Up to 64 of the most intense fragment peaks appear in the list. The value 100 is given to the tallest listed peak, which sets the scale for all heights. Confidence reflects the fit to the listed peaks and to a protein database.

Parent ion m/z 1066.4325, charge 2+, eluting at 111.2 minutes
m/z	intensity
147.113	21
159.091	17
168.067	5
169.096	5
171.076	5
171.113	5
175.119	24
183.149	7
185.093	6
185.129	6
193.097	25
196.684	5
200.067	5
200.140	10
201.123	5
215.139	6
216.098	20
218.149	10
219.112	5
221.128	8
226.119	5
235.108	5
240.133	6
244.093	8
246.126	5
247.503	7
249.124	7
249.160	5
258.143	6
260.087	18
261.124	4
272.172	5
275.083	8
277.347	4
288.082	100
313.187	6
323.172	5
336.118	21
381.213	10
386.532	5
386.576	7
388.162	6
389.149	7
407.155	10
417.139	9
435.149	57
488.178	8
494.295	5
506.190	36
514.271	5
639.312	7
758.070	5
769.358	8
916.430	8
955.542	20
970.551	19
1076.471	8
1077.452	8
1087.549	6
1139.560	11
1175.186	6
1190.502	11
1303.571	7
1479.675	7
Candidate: [+57.0215]-DDFAYC[+57.0215]LNC[+57.0215]FC[+57.0215]DLYAK (0.75); alternatively other (0.25)
Peak labels:
288.082,b2
435.149,b3
506.190,b4
147.113,y1
260.087,a2
1190.502,y9
218.149,y2
407.155,a3
200.140,y2-H2O
381.213,y3
417.139,b3-H2O
275.083,int NC[+57.0215]
916.430,y7
1076.471,y8
769.358,y6
488.178,b4-H2O
389.149,int C[+57.0215]DL
1303.571,y10
388.162,int C[+57.0215]LN
201.123,y2-NH3
494.295,y4
219.112,int FA
235.108,int AY

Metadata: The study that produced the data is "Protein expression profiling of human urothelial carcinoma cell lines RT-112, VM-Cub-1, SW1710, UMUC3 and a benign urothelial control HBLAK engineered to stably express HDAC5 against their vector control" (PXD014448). The sample is from Homo sapiens. Cells lysed in urea/thiourea/CHAPS buffer, proteins stacked in acrylamide gel, in-gel trypsin digestion; label-free LC-MS on Ultimate 3000 RSLC with 2 h gradient and Q Exactive Plus, data-dependent top10; MaxQuant LFQ. Recorded for this sample: strain: UM-UC-3; material: cultured cells; genotype: empty vector control; health: urothelial carcinoma; medium: DMEM GlutaMAX with 10% fetal calf serum. The proteins had been digested by trypsin. Fragmentation by HCD.